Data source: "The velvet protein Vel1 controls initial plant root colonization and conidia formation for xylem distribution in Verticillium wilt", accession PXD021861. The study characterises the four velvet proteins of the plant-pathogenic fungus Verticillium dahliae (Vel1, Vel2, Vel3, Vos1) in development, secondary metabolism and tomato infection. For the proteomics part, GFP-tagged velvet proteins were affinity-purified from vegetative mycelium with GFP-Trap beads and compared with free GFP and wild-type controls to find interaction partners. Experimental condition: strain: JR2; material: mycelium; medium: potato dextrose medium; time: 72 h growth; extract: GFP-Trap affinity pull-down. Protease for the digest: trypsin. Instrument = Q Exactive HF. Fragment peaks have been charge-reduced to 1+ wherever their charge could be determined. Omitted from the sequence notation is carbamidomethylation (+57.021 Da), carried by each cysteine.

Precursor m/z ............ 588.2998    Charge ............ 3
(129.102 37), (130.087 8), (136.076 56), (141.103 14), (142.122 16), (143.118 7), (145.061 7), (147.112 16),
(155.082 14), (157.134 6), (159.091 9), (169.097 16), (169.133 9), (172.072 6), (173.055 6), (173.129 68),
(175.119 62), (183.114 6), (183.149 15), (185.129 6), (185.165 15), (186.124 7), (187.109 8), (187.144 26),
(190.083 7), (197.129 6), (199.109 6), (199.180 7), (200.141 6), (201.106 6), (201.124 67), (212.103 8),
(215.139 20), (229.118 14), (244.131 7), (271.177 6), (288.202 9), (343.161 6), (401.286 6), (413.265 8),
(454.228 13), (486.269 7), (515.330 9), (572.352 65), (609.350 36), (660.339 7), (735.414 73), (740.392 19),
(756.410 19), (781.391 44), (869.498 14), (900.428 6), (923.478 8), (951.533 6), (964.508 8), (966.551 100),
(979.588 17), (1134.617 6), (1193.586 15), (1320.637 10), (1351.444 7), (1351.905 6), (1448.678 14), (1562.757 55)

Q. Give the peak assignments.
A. 175.119 y(1) +R, 288.202 y(2) +L, 401.286 y(3) +I, 515.330 y(4) +N, 572.352 y(5) +G, 735.414 y(6) +Y, 964.508 y(8) +TQ, 1193.586 y(10) +ND, 215.139 b(2) +LT, 900.428 b(8), 271.177 y(2)-17, 197.129 b(2)-18, 187.144 a(2), 136.076 imm Y

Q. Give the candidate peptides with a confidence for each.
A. LTFAHNDTQYGNILR (confident)

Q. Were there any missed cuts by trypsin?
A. No missed cleavages.

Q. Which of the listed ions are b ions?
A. b2 and b8.